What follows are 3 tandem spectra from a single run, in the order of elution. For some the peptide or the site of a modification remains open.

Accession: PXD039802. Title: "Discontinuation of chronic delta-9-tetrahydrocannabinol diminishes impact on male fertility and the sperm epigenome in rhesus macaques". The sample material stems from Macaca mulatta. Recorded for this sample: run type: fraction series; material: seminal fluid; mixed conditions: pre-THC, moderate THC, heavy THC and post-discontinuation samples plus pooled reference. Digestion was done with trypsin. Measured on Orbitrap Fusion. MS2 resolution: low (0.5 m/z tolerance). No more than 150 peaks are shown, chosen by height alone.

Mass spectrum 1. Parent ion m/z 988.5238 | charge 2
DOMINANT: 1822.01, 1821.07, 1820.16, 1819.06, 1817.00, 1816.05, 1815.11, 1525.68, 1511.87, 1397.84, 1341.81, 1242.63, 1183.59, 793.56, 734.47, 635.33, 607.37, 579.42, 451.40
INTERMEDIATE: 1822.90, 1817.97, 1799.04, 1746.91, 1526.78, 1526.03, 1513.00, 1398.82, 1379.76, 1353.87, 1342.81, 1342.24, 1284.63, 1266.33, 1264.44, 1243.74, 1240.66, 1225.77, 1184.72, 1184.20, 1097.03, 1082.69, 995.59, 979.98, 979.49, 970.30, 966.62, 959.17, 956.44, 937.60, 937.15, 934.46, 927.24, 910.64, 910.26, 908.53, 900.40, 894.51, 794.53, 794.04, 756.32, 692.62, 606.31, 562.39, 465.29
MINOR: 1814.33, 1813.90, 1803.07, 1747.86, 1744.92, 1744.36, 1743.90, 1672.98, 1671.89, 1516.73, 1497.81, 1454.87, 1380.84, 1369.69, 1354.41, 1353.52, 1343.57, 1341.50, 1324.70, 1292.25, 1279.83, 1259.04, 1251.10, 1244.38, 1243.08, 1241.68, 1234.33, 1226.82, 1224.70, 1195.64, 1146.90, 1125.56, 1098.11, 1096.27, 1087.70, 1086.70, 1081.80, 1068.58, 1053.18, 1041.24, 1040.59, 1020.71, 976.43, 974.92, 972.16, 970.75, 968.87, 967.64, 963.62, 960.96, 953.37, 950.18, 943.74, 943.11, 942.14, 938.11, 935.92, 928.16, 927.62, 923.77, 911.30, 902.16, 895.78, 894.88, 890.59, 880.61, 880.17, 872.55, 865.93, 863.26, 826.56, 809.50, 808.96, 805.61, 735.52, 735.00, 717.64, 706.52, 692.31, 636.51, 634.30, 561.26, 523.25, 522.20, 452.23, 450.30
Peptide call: not identified

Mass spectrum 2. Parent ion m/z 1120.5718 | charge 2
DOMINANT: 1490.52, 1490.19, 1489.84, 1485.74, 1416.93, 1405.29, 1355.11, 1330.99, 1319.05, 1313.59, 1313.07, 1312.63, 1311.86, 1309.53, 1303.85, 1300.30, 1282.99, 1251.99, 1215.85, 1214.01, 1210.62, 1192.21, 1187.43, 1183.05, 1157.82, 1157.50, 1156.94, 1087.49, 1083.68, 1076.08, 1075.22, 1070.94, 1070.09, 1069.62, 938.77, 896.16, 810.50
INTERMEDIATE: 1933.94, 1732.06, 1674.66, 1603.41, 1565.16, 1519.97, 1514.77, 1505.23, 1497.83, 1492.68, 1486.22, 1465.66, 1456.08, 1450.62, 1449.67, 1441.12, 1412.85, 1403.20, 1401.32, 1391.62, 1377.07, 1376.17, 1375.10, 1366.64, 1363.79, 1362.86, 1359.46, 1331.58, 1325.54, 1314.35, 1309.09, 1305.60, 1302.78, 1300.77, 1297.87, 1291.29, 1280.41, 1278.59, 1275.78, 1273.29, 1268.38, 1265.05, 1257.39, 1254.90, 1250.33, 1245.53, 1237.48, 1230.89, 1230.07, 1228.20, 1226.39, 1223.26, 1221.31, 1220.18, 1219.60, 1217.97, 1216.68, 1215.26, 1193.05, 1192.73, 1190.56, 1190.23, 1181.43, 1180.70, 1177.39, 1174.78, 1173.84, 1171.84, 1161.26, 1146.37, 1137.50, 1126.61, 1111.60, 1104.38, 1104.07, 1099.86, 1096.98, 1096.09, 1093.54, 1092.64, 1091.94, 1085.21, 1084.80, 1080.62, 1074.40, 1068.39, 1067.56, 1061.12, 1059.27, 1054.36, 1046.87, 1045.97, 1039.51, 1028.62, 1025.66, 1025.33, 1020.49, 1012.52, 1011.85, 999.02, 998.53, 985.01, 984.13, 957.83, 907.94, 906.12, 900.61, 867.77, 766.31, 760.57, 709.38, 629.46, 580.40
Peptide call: no reliable match

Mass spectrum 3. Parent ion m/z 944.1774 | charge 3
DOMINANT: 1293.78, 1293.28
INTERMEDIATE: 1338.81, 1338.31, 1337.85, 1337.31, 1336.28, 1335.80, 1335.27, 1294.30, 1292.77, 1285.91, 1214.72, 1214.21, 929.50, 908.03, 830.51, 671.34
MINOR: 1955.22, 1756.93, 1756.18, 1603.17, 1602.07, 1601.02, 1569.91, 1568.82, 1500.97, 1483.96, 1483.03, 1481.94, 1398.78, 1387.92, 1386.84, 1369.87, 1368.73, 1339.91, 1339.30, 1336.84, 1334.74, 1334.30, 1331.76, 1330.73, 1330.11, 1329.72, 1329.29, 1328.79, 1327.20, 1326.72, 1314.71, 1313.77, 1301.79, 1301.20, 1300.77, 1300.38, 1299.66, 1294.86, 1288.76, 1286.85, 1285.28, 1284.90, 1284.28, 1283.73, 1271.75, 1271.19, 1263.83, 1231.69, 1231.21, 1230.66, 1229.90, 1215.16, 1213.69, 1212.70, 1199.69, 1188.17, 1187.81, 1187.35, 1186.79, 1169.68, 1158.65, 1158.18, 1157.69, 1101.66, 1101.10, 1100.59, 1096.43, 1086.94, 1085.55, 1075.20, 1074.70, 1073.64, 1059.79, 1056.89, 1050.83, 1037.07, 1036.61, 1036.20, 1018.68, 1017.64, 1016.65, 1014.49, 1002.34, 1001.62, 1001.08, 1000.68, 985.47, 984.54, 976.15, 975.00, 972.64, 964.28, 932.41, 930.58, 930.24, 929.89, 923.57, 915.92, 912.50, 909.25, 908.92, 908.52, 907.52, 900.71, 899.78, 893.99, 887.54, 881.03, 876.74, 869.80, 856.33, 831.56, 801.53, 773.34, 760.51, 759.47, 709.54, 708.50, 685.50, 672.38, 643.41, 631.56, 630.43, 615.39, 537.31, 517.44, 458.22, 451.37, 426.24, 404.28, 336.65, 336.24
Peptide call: not identified